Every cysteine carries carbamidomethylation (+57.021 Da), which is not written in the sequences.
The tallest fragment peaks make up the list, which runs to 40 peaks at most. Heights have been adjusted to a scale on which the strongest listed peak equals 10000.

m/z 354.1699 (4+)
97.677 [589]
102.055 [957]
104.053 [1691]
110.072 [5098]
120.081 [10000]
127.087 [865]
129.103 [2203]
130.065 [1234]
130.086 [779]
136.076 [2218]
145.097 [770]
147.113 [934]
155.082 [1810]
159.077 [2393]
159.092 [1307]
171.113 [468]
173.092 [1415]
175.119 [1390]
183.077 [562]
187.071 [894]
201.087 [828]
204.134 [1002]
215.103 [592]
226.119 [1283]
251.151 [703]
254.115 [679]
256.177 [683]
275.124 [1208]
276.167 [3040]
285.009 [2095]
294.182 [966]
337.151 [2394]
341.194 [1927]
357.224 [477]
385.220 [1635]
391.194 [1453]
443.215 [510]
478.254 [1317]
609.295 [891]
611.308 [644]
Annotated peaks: a1 at 102.055; imm M at 104.053; imm H at 110.072; imm F at 120.081; y1-H2O at 129.103; y1-NH3 at 130.086; y1 at 147.113; int DA-CO at 159.077; a2 at 173.092; b2-H2O at 183.077; int DA at 187.071; b2 at 201.087; y2 at 204.134; int VD at 215.103; b3-H2O at 254.115; int HH at 275.124; y3 at 341.194; y4 at 478.254; y5 at 609.295
Call: EAATFVDAMHHGK - almost certain, 99%
Elemental formula: C61H92N18O19S
Theoretical neutral mass: 1412.6507 Da
Error: -0.1 ppm
Matched intensity: 57%
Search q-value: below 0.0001
Measured neutral mass: 1412.650 Da
Order taken from the database: E1-A2, A3-A8

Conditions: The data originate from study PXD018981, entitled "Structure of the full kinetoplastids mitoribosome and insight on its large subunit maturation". Species in the dataset: Leishmania tarentolae and Trypanosoma cruzi cruzi. Cryo-EM study of mitoribosomes purified from the kinetoplastid parasites Leishmania tarentolae and Trypanosoma cruzi. Proteomics of the purified mitoribosome samples identifies their protein composition. The two species are analysed separately, without a treatment comparison. Digestion enzyme: trypsin. Instrument: Q Exactive, HCD.